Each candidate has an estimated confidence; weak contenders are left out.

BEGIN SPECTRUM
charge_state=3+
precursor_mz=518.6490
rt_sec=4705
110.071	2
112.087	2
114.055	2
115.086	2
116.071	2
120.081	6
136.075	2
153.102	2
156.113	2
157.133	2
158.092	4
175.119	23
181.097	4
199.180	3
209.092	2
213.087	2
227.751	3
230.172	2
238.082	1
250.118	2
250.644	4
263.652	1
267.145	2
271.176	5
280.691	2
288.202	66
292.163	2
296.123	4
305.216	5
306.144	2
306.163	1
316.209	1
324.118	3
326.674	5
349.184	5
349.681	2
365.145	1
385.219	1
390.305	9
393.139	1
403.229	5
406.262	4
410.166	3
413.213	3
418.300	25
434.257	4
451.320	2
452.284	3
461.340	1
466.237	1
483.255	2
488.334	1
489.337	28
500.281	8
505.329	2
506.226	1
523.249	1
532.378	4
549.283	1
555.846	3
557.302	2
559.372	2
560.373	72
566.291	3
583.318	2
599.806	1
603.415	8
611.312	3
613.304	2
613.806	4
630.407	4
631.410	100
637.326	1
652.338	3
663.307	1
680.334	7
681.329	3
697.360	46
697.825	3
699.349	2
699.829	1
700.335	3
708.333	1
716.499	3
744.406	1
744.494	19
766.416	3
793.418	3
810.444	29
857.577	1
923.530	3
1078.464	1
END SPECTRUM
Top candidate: [+304.2071]-IAAAILNT[-18.0106]PDLR
How sure: probable
Modifications: a TMTpro tag on the N-terminus and dehydration on T8
Chemical formula: C64[13C]7H121N17[15N]2O19
Intensity explained: 81%
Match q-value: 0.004
Species: Homo sapiens
Observed mass: 1552.925 Da
Stretches of unproven order: none
Fragment matches: 631.410 b4, 560.373 b3, 288.202 y2, 697.360 y6, 810.444 y7, 489.337 b2, 418.300 b1, 175.119 y1, 744.494 b5, 390.305 a1, 500.281 y4, 603.415 a4, 680.334 y6-NH3, 349.184 y6^2, 271.176 y2-NH3, 305.216 tag ion, 403.229 y3, 250.644 y4^2, 158.092 y1-NH3, 532.378 a3, 296.123 T[-18.0106]PD internal, 181.097 T[-18.0106]P internal, 793.418 y7-NH3, 716.499 a5, 410.166 NT[-18.0106]PD internal, 923.530 y8, 566.291 y5-NH3, 153.102 T[-18.0106]P-CO internal, 213.087 PD internal, 483.255 y4-NH3, 583.318 y5, 292.163 y5^2, 112.087 Imm-R-NH3, 385.219 y3-H2O, 461.340 a2, 857.577 b6

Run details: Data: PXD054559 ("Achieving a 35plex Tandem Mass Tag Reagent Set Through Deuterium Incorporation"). Organism of origin: Homo sapiens. Sample conditions: material: cells. Enzyme: trypsin. The fragmentation method was HCD.